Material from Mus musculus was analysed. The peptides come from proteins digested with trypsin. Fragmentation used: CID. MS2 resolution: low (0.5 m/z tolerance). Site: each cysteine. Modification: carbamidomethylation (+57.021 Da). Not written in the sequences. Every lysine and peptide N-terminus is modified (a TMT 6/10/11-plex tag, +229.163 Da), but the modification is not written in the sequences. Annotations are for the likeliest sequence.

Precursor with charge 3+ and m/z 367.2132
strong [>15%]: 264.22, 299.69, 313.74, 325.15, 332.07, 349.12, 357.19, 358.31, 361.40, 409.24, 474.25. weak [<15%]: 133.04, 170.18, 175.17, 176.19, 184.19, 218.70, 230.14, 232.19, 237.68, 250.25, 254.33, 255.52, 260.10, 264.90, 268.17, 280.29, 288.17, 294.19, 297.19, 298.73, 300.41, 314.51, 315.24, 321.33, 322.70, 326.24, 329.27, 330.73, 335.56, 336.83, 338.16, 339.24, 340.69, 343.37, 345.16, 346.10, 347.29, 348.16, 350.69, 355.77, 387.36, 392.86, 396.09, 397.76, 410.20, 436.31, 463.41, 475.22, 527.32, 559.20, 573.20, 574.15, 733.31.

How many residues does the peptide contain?
7 residues in total.

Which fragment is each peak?
175.17 -> y1, 264.22 -> b2^2, 288.17 -> y2, 313.74 -> b3^2, 339.24 -> a1, 357.19 -> b4^2, 358.31 -> y6-18^2, 361.40 -> parent-18^3, 387.36 -> y3, 474.25 -> y4, 475.22 -> y4 iso1, 527.32 -> b2, 573.20 -> y5, 574.15 -> y5 iso1

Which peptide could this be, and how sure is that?
HCVSVLR
Match probability: 99%
Could also be: none close

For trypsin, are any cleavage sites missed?
No site was missed.

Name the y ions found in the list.
y1, y2, y3, y4 and y5.

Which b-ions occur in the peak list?
b2, b3 and b4.